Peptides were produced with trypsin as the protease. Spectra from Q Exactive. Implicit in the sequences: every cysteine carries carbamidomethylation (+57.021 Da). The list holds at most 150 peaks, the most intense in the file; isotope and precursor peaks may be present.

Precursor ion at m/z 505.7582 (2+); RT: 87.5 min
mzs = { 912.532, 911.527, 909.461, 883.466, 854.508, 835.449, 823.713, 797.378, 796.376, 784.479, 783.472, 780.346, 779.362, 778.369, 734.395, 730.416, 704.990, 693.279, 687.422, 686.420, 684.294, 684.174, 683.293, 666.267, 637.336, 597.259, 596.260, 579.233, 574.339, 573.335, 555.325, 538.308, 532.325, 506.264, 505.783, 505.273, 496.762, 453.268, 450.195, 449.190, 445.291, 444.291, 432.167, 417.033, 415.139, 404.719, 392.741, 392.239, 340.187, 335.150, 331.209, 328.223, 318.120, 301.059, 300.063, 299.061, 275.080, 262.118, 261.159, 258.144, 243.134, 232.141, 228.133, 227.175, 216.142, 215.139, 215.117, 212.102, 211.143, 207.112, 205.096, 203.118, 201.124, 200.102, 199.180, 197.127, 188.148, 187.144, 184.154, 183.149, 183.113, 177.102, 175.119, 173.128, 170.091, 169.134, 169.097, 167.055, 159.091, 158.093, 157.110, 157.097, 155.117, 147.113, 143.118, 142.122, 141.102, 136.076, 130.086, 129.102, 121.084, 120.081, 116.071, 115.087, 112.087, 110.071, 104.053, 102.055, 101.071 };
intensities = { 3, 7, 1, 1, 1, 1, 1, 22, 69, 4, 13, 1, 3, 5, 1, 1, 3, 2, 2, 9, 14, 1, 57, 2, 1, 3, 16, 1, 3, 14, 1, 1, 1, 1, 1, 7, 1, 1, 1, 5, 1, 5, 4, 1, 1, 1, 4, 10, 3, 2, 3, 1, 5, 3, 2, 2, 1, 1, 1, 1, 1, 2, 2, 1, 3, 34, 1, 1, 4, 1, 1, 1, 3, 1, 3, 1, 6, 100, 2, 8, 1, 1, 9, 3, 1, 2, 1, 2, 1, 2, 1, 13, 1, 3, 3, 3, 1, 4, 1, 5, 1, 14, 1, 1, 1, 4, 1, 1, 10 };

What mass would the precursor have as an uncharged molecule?
Using (m/z − 1.00728) × 2, the mass is 1009.502 Da.

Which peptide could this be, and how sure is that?
#1 TLLSFNCR: 0.99

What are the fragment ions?
imm(R-NH3) 112.087, imm(F) 120.081, imm(F) isotope 121.084, y1-H2O 157.110, y1-NH3 158.093, internal-LS-CO 173.128, y1 175.119, internal-LS-H2O 183.113, a2 187.144, a2 isotope 188.148, b2-H2O 197.127, internal-LL-CO 199.180, internal-LS 201.124, b2 215.139, b2 isotope 216.142, internal-LL 227.175, internal-FN 262.118, internal-NC 275.080, y2-NH3 318.120, b3 328.223, y2 335.150, y3-NH3 432.167, y3 449.190, y3 isotope 450.195, y4-NH3 579.233, y4 596.260, y4 isotope 597.259, y5-NH3 666.267, y5 683.293, y5 isotope 684.294, y6-H2O 778.369, y6 796.376, y6 isotope 797.378, y7 909.461